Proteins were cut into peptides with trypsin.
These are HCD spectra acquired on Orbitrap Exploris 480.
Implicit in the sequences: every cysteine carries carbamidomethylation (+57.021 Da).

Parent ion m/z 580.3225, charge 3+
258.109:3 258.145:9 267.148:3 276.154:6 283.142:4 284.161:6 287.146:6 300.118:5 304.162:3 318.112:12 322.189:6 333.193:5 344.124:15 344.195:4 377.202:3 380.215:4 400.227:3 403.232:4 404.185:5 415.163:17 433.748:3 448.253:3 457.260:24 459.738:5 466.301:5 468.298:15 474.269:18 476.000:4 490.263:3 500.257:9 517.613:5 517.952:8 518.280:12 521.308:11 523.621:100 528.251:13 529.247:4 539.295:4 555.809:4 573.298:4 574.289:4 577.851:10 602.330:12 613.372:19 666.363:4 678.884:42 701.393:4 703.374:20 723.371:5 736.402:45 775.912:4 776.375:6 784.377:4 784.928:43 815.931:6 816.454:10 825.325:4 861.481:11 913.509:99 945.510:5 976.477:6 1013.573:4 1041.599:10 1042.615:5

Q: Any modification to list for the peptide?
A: Modifications to report: none.

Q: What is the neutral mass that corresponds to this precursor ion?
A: It comes to 1737.946 Da, via (m/z − 1.00728) × 3.

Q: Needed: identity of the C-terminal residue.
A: R (arginine).

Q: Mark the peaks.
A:
ion	m/z
y2	304.16
int DMA	318.11
y3	403.23
int PDMA	415.16
y8-H2O++	448.25
y8++	457.26
y4	474.27
y9++	521.31
y14+++	523.62
int PDMAL	528.25
y10++	577.85
y5	602.33
y11++	613.37
y12++	678.88
y6	703.37
y13++	736.40
y14++	784.93
y7	816.45
y8	913.51
y9	1041.60

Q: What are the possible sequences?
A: GLPDMALKPLTQAVER
Est. probability: 99%